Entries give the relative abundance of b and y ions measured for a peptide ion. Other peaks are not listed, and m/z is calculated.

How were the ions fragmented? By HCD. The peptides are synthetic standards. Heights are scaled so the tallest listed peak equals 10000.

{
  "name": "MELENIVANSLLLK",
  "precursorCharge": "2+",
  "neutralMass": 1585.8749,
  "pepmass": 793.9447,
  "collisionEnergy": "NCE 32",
  "mass_to_charge": [147.113, 260.197, 261.090, 373.281, 374.174, 486.365, 503.217, 573.397, 617.260, 687.440, 730.344, 758.477, 829.412, 857.545, 900.450, 970.630, 1084.672, 1101.525, 1213.715, 1326.799, 1455.842],
  "y": [1000, 1300, 9600, 1500, 2900, 700, 1200, 900, 900, 2000, 1200, 6099, 200, 10000, 100, 2000, 3601, 100, 2200, 1200, 200],
  "assignment": ["y1", "y2", "b2", "y3", "b3", "y4", "b4", "y5", "b5", "y6", "b6", "y7", "b7", "y8", "b8", "y9", "y10", "b10", "y11", "y12", "y13"]
}

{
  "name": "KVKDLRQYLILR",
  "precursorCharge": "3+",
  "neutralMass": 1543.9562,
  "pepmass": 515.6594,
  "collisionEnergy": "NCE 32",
  "mass_to_charge": [175.119, 228.171, 288.203, 401.287, 471.293, 514.371, 537.843, 572.846, 595.356, 629.388, 659.404, 677.434, 708.938, 805.493],
  "y": [1000, 300, 200, 300, 500, 200, 10000, 200, 1500, 200, 7202, 300, 7402, 500],
  "assignment": ["y1", "b2", "y2", "y3", "b4", "y4", "y8²⁺", "b9²⁺", "y9²⁺", "b10²⁺", "y10²⁺", "y5", "y11²⁺", "y6"]
}

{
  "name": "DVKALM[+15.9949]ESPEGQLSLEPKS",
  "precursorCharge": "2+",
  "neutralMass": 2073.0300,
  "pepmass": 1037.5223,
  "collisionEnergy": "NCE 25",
  "mass_to_charge": [331.198, 414.235, 460.240, 527.319, 660.356, 803.397, 890.429, 930.475, 980.009, 1184.616, 1271.648],
  "y": [10000, 2222, 2222, 2222, 1111, 1111, 1111, 3333, 3333, 2222, 2222],
  "assignment": ["y3", "b4", "y4", "b5", "y6", "b7", "b8", "y17²⁺", "y18²⁺", "y11", "y12"]
}

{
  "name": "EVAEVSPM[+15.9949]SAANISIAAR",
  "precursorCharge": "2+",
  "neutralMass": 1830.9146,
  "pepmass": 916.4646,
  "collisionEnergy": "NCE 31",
  "mass_to_charge": [175.119, 229.118, 246.156, 300.155, 317.193, 429.198, 430.277, 517.309, 528.266, 609.319, 615.298, 630.393, 652.835, 744.436, 815.473, 886.510, 973.543, 1120.578, 1217.631, 1304.663, 1403.731],
  "y": [1774, 4355, 1129, 7095, 2581, 7417, 1129, 4355, 1290, 6289, 484, 1451, 968, 2419, 4517, 2903, 5161, 1129, 10000, 8228, 2097],
  "assignment": ["y1", "b2", "y2", "b3", "y3", "b4", "y4", "y5", "b5", "y12²⁺", "b6", "y6", "y13²⁺", "y7", "y8", "y9", "y10", "y11", "y12", "y13", "y14"]
}

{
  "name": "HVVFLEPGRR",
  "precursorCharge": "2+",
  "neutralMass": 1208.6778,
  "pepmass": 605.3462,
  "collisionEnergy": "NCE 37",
  "mass_to_charge": [175.119, 237.135, 336.203, 483.271, 485.294, 487.283, 536.817, 614.337, 725.398, 727.421, 874.489, 973.558, 1035.573, 1072.626],
  "y": [7998, 10000, 2400, 1500, 4099, 1300, 600, 700, 1200, 1500, 1300, 4399, 600, 1200],
  "assignment": ["y1", "b2", "b3", "b4", "y4", "y8²⁺", "y9²⁺", "y5", "b6", "y6", "y7", "y8", "b9", "y9"]
}